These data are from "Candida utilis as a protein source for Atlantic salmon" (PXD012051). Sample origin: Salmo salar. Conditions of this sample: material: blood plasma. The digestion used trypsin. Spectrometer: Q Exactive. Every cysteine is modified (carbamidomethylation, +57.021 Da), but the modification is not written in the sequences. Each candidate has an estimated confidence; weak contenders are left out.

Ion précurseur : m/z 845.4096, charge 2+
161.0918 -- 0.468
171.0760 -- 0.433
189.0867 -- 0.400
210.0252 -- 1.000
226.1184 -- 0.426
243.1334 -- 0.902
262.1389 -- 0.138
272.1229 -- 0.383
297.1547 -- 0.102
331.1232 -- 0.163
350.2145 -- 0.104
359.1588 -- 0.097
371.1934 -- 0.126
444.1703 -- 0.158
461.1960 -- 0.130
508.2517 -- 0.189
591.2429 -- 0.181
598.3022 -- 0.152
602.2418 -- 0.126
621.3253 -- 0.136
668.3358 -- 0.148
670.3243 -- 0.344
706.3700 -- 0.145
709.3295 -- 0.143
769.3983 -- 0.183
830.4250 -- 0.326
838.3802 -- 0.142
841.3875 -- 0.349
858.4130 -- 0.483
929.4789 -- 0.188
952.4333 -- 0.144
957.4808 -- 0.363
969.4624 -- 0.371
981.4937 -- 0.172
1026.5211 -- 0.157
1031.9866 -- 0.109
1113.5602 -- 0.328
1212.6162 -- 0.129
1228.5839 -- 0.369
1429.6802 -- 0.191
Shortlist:
1) TSTGNFLHVGVDSNEL (near certain, 99%)
Mods: none
Formula: C72H112N20O27
Calculated mass: 1688.8006 Da
Matched intensity: 59%
Bond coverage: 8 of 15
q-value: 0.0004
Neutral mass: 1688.805 Da
Peptide ends: one end was not made by the enzyme
Matched peaks: 969.4624 y9, 189.0867 b2 +TS, 461.1960 b5 +TGN, 858.4130 b8 +FLH, 957.4808 b9 +V, 1113.5602 b11 +GV, 1228.5839 b12 +D, 1429.6802 b14 +SN, 243.1334 y2-H2O, 952.4333 y9-NH3, 171.0760 b2-H2O, 272.1229 b3-H2O, 444.1703 b5-NH3, 591.2429 b6-NH3, 841.3875 b8-NH3, 161.0918 a2, 262.1389 a3, 929.4789 a9, 331.1232 int(SNE), 371.1934 int(VGVD)